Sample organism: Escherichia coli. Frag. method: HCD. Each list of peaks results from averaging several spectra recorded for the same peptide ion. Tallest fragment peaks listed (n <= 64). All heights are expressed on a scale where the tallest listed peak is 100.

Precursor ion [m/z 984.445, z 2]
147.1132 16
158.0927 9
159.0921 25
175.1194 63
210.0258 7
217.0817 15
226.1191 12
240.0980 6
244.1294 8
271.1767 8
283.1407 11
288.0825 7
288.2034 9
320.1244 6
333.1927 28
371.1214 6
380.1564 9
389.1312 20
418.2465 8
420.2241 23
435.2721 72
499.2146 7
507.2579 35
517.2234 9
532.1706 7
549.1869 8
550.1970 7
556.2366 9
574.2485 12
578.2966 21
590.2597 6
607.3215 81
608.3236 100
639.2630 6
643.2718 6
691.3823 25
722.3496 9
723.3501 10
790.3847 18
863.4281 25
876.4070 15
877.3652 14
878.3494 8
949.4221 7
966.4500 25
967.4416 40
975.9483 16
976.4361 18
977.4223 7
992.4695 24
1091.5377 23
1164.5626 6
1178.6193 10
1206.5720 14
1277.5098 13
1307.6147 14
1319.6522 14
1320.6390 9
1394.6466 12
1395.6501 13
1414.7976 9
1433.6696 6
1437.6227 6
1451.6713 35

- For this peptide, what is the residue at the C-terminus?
  K = lysine.

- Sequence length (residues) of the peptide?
  19 residues long.

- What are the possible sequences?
  1. TDGDKGSTDVEGDLASSWK, secure

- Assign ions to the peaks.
  147.1132 y(1), 159.0921 W immonium, 217.0817 b(2), 244.1294 internal-DK, 288.0825 internal-DGD, 333.1927 y(2), 371.1214 b(4)-H2O, 389.1312 b(4), 420.2241 y(3), 499.2146 b(5)-H2O, 507.2579 y(4), 517.2234 b(5), 556.2366 b(6)-H2O, 574.2485 b(6), 578.2966 y(5), 639.2630 b(13)++, 643.2718 b(7)-H2O, 691.3823 y(6), 790.3847 y(15)++, 863.4281 y(8), 876.4070 y(17)++, 877.3652 b(9), 976.4361 b(10), 992.4695 y(9), 1091.5377 y(10), 1206.5720 y(11), 1277.5098 b(13), 1307.6147 y(12), 1394.6466 y(13), 1395.6501 y(13) iso1, 1433.6696 y(14)-H2O, 1451.6713 y(14)

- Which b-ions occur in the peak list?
  b2, b4, b5, b6, b9, b10 and b13.

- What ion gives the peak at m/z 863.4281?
  The signal at m/z 863.4281 is annotated y(8): the last 8 residues (GDLASSWK), charge 1+.